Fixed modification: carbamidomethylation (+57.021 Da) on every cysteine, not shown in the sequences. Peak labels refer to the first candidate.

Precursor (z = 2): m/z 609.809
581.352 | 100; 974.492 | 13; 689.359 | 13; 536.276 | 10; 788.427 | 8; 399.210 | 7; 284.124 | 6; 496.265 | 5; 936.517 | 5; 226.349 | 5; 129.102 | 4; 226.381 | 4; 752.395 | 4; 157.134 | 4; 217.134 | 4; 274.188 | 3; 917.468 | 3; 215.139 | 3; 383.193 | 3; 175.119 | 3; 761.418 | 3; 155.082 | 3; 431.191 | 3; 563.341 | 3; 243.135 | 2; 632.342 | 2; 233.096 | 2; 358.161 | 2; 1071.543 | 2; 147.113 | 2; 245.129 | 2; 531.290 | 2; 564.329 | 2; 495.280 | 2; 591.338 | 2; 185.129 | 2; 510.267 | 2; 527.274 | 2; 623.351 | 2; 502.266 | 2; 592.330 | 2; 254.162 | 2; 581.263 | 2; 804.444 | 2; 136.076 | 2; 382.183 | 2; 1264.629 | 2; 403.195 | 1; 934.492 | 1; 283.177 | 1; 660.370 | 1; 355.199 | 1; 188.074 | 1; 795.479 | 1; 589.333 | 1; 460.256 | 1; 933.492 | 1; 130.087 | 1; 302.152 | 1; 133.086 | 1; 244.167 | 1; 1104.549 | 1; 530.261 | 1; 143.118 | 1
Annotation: [(175.119, "y1+ +R"), (274.188, "y2+ +V"), (460.256, "y4+ +GE"), (531.290, "y5+ +A"), (632.342, "y6+ +T"), (689.359, "y7+ +G"), (788.427, "y8+ +V"), (917.468, "y9+ +E"), (974.492, "y10+ +G"), (1071.543, "y11+ +P"), (536.276, "y11++"), (245.129, "b2+ +FP"), (302.152, "b3+ +G"), (431.191, "b4+ +E"), (530.261, "b5+ +V"), (527.274, "y11-H2O++"), (217.134, "a2+"), (403.195, "a4+"), (502.266, "a5+"), (284.124, "int(PGE)"), (383.193, "int(PGEV)")]
Putative peptide: FPGEVGTAGEVR
P(correct): 99%
Also possible: -
PTMs: none
Elemental formula: C53H83N15O18
Calculated mass: 1217.6041 Da
Bond coverage: 10 of 11
Protein match: Protein capicua homolog (CIC, Q96RK0)
Location: 824-835
Protein's organism: Homo sapiens
Measured neutral mass: 1217.603 Da
Residues whose order the peaks leave open: G9-E10

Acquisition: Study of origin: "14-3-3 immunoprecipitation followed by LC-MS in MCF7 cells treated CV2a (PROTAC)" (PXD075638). Sample origin: Homo sapiens. Pan-14-3-3 antibody immunoprecipitation from 1 mg lysate on protein A/G magnetic beads, on-bead trypsin digestion, C18 desalting; nanoLC C18 50 cm, 68 min gradient, Orbitrap Exploris 480, DDA HCD positive mode. Conditions of this sample: strain: MCF7; material: cells; extract: pan-14-3-3 immunoprecipitation. Proteolytic enzyme: trypsin. Mass spectrometer Orbitrap Exploris 480, fragmentation HCD.